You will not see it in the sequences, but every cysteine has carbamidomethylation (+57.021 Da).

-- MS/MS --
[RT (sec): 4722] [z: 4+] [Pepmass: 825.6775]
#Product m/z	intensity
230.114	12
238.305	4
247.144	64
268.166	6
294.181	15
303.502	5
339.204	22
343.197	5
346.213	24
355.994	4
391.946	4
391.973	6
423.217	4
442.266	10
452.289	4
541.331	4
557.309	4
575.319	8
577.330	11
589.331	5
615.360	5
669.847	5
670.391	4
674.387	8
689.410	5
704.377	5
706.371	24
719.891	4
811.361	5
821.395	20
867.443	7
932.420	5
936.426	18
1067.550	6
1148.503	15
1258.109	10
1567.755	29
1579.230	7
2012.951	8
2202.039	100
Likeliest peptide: VFVVSAALPTLPLQIEDAMRPDDDETTLSR (prob. 90%)
Chemical formula: C144H235N37O49S
Error: +1.6 ppm
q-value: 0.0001
Species: Schistosoma mansoni
Residues the ladder does not order: V4-A7, L8-L11, P12-Q14, I15-E16, D17-R20, P21-D22, T26-R30
What each peak is: 230.114 (SAA internal), 247.144 (b2), 339.204 (PLQ internal), 343.197 (SAAL internal), 346.213 (b3), 452.289 (LPLQ internal), 577.330 (y5), 674.387 (b7), 706.371 (y6), 811.361 (y14^2+), 821.395 (y7), 932.420 (y16^2+), 936.426 (y8), 1067.550 (y29^3+), 1148.503 (y10), 2202.039 (y19)

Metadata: The sample analysed here came from Schistosoma mansoni. Peptides were generated by digestion with trypsin.